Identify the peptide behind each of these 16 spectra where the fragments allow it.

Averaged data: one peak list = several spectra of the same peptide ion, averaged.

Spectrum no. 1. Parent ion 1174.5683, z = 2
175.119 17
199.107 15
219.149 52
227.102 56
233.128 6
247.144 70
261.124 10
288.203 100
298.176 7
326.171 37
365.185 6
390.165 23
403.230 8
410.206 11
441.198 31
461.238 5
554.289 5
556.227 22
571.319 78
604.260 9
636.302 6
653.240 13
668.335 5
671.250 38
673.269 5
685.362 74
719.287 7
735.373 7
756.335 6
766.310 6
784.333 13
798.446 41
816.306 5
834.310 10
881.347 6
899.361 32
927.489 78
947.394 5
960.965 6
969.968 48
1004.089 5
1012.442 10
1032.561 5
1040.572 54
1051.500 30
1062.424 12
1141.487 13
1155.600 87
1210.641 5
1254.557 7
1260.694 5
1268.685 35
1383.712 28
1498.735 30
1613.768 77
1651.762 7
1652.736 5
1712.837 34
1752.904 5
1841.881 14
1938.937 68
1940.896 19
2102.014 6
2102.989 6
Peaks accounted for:
175.12: y1
288.20: y2
403.23: y3
571.32: y5
685.36: y6
798.45: y7
927.49: y8
1040.57: y9
1155.60: y10
1268.69: y11
1383.71: y12
1498.74: y13
1613.77: y14
1712.84: y15
1841.88: y16
1938.94: y17
969.97: y17 2+
1051.50: y18 2+
247.14: b2
410.21: b3
636.30: b5
735.37: b6
554.29: y5-NH3
668.34: y6-NH3
960.97: y17-H2O 2+
219.15: a2
199.11: PE-CO internal
227.10: PE internal
233.13: YP-CO internal
261.12: YP internal
326.17: PEV internal
390.17: YPE internal
441.20: PEVD internal
556.23: PEVDD internal
671.25: PEVDDD internal
Best match: FVYPEVDDDIDIEINPADLR 0.99

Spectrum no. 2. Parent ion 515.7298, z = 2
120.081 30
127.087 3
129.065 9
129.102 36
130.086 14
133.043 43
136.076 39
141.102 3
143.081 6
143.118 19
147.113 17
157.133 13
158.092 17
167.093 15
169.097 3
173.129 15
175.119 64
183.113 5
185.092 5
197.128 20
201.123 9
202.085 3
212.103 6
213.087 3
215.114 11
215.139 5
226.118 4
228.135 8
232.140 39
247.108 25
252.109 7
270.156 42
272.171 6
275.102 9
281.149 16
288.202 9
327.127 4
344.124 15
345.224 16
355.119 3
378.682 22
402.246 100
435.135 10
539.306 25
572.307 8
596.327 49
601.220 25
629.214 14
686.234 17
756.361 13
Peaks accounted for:
175.12: y1
232.14: y2
345.22: y3
402.25: y4
539.31: y5
270.16: y5 2+
596.33: y6
756.36: y7
378.68: y7 2+
275.10: b2
435.14: b3
629.21: b5
686.23: b6
158.09: y1-NH3
215.11: y2-NH3
247.11: a2
601.22: a5
228.14: GIG internal
252.11: GHG internal
355.12: C(+57.02)GH internal
133.04: immonium C(cam)
136.08: immonium Y
Best match: E(-18.01)YC(+57.02)GHGIGR 0.99

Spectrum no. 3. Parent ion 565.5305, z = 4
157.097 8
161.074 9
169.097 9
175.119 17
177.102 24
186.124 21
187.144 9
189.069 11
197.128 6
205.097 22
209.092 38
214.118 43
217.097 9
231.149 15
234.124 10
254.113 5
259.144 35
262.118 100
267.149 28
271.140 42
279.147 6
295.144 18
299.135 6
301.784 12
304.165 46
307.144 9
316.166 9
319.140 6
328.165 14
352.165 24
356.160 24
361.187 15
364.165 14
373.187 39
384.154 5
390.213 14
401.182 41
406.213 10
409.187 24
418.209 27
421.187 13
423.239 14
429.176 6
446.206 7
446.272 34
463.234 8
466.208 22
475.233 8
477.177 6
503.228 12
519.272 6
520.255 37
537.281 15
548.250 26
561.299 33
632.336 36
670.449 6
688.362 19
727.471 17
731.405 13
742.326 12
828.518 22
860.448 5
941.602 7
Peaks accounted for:
175.12: y1
446.27: y4
561.30: y5
632.34: y6
731.41: y7
860.45: y8
742.33: b7
186.12: y3-H2O 2+
Best match: FAHSNGQLNDTLTEVADGTLR 0.90

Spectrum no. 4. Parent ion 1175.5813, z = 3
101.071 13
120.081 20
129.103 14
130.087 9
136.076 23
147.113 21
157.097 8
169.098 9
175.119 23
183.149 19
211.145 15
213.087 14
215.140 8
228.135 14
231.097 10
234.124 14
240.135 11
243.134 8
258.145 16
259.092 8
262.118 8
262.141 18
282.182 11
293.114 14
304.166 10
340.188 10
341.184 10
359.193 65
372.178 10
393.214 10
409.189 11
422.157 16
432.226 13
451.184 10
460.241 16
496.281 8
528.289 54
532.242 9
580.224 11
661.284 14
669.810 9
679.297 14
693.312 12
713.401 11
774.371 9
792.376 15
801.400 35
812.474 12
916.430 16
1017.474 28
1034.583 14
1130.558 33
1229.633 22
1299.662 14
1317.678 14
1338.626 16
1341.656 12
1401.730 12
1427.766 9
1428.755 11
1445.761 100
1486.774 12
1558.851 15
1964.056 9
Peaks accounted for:
175.12: y1
528.29: y5
801.40: y7
916.43: y8
1017.47: y9
1130.56: y10
1229.63: y11
1486.77: y14
304.17: b3
432.23: b4
713.40: b7
812.47: b8
1341.66: b13
240.14: GSL-H2O internal
258.15: GSL internal
282.18: PAL internal
340.19: PLE internal
496.28: PALVD internal
101.07: immonium Q
120.08: immonium F
Best match: FGVQPALVDNEGNPLEGATEGSLVITDSWPGQAR 0.90

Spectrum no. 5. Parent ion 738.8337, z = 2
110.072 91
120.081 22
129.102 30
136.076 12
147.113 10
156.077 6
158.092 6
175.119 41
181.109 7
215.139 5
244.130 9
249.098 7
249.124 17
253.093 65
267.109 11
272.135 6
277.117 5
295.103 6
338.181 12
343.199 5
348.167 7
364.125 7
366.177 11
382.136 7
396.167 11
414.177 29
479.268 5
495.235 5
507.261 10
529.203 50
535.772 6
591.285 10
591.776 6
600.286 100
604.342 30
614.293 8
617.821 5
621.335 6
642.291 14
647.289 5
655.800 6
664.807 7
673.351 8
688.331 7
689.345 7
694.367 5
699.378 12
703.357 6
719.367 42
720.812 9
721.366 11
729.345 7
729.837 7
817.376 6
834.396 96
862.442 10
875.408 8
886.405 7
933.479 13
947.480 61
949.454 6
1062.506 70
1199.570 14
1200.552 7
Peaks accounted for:
175.12: y1
1200.55: y10
277.12: b2
414.18: b3
529.20: b4
642.29: b5
158.09: y1-NH3
817.38: y7-H2O
591.78: y10-H2O 2+
396.17: b3-H2O
249.12: a2
614.29: a5
729.84: precursor-H2O 2+
364.13: EHD-H2O internal
366.18: HDI internal
382.14: EHD internal
110.07: immonium H
120.08: immonium F
Best match: FEHDIN(+0.98)DN(+0.98)TTIR 0.90

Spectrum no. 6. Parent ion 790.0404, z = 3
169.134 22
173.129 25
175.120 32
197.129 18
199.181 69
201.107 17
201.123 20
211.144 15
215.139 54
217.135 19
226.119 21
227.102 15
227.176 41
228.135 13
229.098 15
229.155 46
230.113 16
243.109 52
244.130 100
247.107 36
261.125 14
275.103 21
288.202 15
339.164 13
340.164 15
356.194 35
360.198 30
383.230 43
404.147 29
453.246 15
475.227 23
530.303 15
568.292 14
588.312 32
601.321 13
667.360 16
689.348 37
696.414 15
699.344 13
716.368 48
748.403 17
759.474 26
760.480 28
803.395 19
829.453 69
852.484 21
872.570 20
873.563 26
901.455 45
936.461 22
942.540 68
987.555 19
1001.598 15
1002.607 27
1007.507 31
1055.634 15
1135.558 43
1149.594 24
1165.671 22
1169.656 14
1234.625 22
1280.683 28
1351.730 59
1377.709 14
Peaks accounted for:
175.12: y1
288.20: y2
601.32: y5
748.40: y6
936.46: y8
1007.51: y9
1135.56: y10
568.29: y10 2+
1234.63: y11
803.40: y14 2+
901.46: y16 2+
275.10: b2
404.15: b3
247.11: a2
Best match: E(-18.01)YEYPVFSHVQAGMFSPELR 0.99

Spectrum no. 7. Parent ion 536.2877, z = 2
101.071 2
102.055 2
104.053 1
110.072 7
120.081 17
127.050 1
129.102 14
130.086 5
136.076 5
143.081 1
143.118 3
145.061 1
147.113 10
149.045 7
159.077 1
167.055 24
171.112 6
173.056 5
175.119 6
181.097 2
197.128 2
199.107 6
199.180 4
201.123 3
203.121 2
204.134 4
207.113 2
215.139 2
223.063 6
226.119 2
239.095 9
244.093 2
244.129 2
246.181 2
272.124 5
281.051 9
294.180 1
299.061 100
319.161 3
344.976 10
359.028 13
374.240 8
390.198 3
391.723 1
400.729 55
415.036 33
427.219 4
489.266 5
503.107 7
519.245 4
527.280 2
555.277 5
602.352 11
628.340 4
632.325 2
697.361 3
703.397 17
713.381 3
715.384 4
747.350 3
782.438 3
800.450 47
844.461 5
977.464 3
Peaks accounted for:
147.11: y1
246.18: y2
374.24: y4
489.27: y5
602.35: y6
703.40: y7
800.45: y8
400.73: y8 2+
173.06: b2
272.12: b3
129.10: y1-H2O
130.09: y1-NH3
782.44: y8-H2O
391.72: y8-H2O 2+
145.06: a2
244.13: a3
527.28: precursor-H2O 2+
244.09: DGA internal
427.22: PTLD internal
555.28: PTLDGA internal
Best match: GDVPTLDGAVK 0.99

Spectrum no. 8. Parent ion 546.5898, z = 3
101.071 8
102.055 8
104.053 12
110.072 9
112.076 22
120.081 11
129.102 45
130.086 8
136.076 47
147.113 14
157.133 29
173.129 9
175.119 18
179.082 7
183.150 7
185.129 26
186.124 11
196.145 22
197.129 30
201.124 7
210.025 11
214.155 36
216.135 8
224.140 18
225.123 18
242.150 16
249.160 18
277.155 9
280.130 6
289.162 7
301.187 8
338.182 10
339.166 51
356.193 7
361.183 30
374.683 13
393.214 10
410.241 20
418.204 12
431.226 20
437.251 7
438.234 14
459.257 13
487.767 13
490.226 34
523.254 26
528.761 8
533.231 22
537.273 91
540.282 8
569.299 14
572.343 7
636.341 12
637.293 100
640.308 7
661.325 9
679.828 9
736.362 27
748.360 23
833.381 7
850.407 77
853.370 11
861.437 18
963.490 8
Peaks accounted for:
147.11: y1
523.25: y5
636.34: y6
129.10: y1-H2O
130.09: y1-NH3
201.12: y2-NH3
459.26: y5-CH4SO
572.34: y6-CH4SO
853.37: b7-H2O
102.06: a1
104.05: immonium M
136.08: immonium Y
Best match: ETYKYADMLAM(+15.99)SAK 0.60

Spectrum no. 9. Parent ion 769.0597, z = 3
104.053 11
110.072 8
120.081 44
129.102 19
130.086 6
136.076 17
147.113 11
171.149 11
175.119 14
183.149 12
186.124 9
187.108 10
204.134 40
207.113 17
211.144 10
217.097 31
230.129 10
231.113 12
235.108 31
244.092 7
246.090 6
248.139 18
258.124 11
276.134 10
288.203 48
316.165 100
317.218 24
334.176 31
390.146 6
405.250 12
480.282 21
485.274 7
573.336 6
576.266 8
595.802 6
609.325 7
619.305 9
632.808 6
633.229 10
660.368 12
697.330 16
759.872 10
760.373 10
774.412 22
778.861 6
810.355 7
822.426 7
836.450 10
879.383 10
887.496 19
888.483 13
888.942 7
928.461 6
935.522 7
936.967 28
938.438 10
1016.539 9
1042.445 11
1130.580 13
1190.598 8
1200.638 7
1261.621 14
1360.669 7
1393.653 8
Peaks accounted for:
147.11: y1
204.13: y2
317.22: y3
480.28: y4
609.33: y5
836.45: y7
935.52: y8
1200.64: y10
1360.67: y11
936.97: y17 2+
235.11: b2
334.18: b3
129.10: y1-H2O
130.09: y1-NH3
186.12: y2-H2O
187.11: y2-NH3
928.46: y17-NH3 2+
217.10: b2-H2O
316.17: b3-H2O
207.11: a2
110.07: immonium H
120.08: immonium F
136.08: immonium Y
Best match: FSVVPSGTGIC(+57.02)HQVNLEYLGK 0.99

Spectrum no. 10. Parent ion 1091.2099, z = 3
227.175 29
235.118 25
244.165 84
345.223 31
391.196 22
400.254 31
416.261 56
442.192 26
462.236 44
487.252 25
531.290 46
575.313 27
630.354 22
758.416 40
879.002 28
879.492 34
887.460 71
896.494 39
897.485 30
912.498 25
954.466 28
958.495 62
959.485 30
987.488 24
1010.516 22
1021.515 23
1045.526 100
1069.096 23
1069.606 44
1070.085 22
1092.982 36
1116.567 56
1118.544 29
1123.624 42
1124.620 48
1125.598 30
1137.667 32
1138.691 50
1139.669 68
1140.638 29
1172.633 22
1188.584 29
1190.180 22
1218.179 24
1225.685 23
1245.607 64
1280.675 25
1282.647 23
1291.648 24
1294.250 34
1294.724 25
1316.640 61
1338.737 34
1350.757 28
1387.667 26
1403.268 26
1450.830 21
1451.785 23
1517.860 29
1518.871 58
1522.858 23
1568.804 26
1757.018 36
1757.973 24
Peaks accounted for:
345.22: y3
416.26: y4
531.29: y5
630.35: y6
758.42: y7
887.46: y8
958.50: y9
1045.53: y10
1116.57: y11
1245.61: y12
1316.64: y13
959.49: y9 isotope
Best match: GEKQPVYN(+0.98)PAMGDVLLEIAEASAEQVN(+0.98)AAVR 0.90

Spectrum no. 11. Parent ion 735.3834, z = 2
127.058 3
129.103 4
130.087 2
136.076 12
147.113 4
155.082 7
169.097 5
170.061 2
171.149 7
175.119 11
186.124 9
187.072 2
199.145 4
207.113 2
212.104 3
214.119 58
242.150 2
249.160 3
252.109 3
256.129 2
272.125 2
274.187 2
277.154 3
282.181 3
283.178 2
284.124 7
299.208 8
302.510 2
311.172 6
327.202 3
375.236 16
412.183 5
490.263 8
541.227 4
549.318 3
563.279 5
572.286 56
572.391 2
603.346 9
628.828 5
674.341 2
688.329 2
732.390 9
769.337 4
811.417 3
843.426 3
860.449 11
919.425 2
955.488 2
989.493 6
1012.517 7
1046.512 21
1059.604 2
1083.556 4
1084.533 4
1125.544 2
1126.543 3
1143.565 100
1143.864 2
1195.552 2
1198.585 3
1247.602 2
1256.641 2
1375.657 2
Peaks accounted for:
175.12: y1
274.19: y2
375.24: y3
490.26: y4
603.35: y5
732.39: y6
860.45: y7
989.49: y8
1046.51: y9
1143.57: y10
572.29: y10 2+
1256.64: y11
628.83: y11 2+
214.12: b3
327.20: b4
843.43: y7-NH3
1125.54: y10-H2O
1126.54: y10-NH3
563.28: y10-H2O 2+
186.12: a3
299.21: a4
155.08: PG internal
187.07: GE internal
284.12: PGE internal
412.18: PGEQ internal
541.23: PGEQE internal
Best match: GGVLPGEQEIDTVR 0.99

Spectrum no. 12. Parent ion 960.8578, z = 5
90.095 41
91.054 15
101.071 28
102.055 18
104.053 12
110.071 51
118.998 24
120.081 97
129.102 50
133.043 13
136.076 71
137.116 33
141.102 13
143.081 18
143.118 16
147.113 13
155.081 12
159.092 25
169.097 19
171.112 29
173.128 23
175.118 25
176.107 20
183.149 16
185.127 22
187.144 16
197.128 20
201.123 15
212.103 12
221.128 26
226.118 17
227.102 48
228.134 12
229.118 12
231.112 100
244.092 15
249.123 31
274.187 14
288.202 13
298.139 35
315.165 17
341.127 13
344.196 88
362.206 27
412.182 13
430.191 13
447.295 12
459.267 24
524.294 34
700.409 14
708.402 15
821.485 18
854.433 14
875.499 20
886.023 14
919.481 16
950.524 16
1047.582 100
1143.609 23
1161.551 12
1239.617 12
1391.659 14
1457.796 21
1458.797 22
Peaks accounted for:
147.11: y1
708.40: y5
821.49: y6
950.52: y7
1047.58: y8
524.29: y8 2+
1457.80: y12
249.12: b2
362.21: b3
129.10: y1-H2O
231.11: b2-H2O
344.20: b3-H2O
221.13: a2
143.12: LG-CO internal
155.08: GP internal
171.11: LG internal
185.13: AI internal
201.12: ID-CO internal
212.10: PN internal
227.10: PE internal
229.12: ID internal
298.14: PEA internal
102.06: immonium E
104.05: immonium M
110.07: immonium H
120.08: immonium F
133.04: immonium C(cam)
136.08: immonium Y
1458.80: y12 isotope
Best match: FTLLPTC(+57.02)C(+57.02)LGNC(+57.02)DKGPNMMIDEDTHAHLTPEAIPELLERYK 0.60

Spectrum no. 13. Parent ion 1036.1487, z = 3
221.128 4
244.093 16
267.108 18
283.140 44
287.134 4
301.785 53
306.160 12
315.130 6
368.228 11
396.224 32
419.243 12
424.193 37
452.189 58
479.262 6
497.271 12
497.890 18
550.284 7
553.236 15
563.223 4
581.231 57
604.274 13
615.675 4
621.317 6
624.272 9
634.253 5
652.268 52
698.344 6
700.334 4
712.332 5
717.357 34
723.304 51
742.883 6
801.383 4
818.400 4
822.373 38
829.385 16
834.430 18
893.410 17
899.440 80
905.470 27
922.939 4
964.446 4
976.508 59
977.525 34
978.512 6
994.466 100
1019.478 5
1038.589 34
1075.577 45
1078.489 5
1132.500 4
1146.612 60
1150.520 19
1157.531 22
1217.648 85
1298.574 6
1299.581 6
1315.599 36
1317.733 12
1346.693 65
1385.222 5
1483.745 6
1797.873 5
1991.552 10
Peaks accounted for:
244.09: b3
315.13: b4
452.19: b5
581.23: b6
652.27: b7
723.30: b8
822.37: b9
893.41: b10
964.45: b11
1078.49: b12
563.22: b6-H2O
634.25: b7-H2O
287.13: a4
424.19: a5
553.24: a6
624.27: a7
Best match: GDAAHEAAVAANVAM(+15.99)LMRLHGN(+0.98)EDLQAN(+0.98)AQ 0.75 / GDAAHEAAVAAN(+0.98)VAM(+15.99)LMRLHGN(+0.98)EDLQANAQ 0.05
The site of the modification is ambiguous.

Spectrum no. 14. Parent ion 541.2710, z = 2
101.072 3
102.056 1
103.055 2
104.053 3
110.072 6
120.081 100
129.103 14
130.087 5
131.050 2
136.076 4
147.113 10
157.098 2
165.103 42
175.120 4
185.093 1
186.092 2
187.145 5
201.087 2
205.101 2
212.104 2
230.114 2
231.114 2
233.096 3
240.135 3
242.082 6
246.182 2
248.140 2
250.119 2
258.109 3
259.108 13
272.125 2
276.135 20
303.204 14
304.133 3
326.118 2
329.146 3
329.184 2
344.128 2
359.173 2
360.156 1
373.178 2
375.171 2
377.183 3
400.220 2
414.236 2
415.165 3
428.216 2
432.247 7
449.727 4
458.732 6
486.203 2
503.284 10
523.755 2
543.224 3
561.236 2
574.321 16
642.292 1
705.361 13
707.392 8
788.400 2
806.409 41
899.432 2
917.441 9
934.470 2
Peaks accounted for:
147.11: y1
246.18: y2
303.20: y3
432.25: y4
503.28: y5
574.32: y6
705.36: y7
806.41: y8
934.47: y9
276.14: b2
377.18: b3
129.10: y1-H2O
130.09: y1-NH3
414.24: y4-H2O
788.40: y8-H2O
458.73: y9-H2O 2+
259.11: b2-NH3
359.17: b3-H2O
360.16: b3-NH3
248.14: a2
157.10: GV internal
201.09: AE internal
205.10: TM-CO internal
212.10: QT-H2O internal
230.11: QT internal
233.10: TM internal
258.11: AEG internal
272.13: AAE internal
304.13: TMA internal
329.15: AAEG internal
375.17: TMAA internal
101.07: immonium Q
102.06: immonium E
104.05: immonium M
120.08: immonium F
Best match: FQTMAAEGVK 0.99

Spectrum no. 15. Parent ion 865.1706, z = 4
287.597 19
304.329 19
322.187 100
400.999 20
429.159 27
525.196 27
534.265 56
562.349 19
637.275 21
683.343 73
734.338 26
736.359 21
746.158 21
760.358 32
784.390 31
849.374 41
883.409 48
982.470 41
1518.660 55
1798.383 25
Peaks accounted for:
322.19: y2
534.27: y4
734.34: y6
849.37: y7
1518.66: y13
429.16: PESD internal
Best match: EVAAEGGSVLLLSGGDINTGVPESDLQDAEPDFR 0.60

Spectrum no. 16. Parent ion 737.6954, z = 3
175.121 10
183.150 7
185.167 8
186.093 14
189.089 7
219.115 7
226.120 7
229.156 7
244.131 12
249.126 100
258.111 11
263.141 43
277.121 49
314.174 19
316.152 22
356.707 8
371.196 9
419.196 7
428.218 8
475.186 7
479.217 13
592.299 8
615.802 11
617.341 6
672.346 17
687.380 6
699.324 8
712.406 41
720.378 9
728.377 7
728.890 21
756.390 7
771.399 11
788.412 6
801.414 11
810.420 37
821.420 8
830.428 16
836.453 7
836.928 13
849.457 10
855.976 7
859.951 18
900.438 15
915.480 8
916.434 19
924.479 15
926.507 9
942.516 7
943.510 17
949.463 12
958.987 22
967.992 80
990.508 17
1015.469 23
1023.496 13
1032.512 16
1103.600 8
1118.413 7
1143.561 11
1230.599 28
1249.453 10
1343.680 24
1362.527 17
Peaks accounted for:
263.14: y2
771.40: y7
900.44: y8
1015.47: y9
1143.56: y10
1230.60: y11
615.80: y11 2+
1343.68: y12
672.35: y12 2+
728.89: y13 2+
810.42: y14 2+
859.95: y15 2+
967.99: y17 2+
1032.51: y18 2+
277.12: b2
1023.50: b18 2+
720.38: y13-NH3 2+
801.41: y14-H2O 2+
958.99: y17-H2O 2+
475.19: b4-H2O
249.13: a2
244.13: KD internal
316.15: SEV internal
479.22: SEVY internal
Best match: FESEVYILSKDEGGRHTPF 0.99

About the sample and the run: Origin (species): Escherichia coli. Fragmentation was done with HCD.